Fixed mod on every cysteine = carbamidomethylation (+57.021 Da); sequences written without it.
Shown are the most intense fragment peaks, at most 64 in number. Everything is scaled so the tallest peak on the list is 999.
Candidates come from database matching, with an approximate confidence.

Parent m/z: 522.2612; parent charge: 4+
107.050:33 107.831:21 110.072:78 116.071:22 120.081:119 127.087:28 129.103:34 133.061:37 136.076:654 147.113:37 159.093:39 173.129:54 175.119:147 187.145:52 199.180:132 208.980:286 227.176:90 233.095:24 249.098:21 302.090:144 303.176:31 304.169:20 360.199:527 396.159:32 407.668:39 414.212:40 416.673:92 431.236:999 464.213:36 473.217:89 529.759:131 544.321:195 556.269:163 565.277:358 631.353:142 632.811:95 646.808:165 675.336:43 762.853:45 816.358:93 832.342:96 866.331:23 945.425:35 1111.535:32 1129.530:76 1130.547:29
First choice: EMEHPAHILAYYSLAGQR, firm, 99%
Modified residues: none
Molecular formula: C93H140N26O27S
Calculated mass: 2085.0102 Da
Precursor mass error: +2.6 ppm
Backbone bonds with an ion: 11 of 17
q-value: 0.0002
Protein's organism: Arabidopsis thaliana
Peaks accounted for: 175.119 = y_1; 303.176 = y_2; 360.199 = y_3; 431.236 = y_4; 544.321 = y_5; 631.353 = y_6; 832.342 = b_7; 416.673 = b_7 2+; 945.425 = b_8; 473.217 = b_8 2+; 529.759 = b_9 2+; 565.277 = b_10 2+; 646.808 = b_11 2+; 414.212 = y_4-NH3; 407.668 = b_7-H2O 2+; 464.213 = b_8-H2O 2+; 1111.535 = b_10-H2O; 556.269 = b_10-H2O 2+; 762.853 = b_13-H2O 2+; 233.095 = a_2; 199.180 = internal IL-CO; 227.176 = internal IL; 110.072 = imm. H; 136.076 = imm. Y

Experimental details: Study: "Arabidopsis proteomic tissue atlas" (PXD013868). Source organism: Arabidopsis thaliana. Sample conditions: strain: Columbia-0; genotype: wild type. The proteins had been digested by trypsin. Fragmentation: HCD; instrument: Q Exactive HF.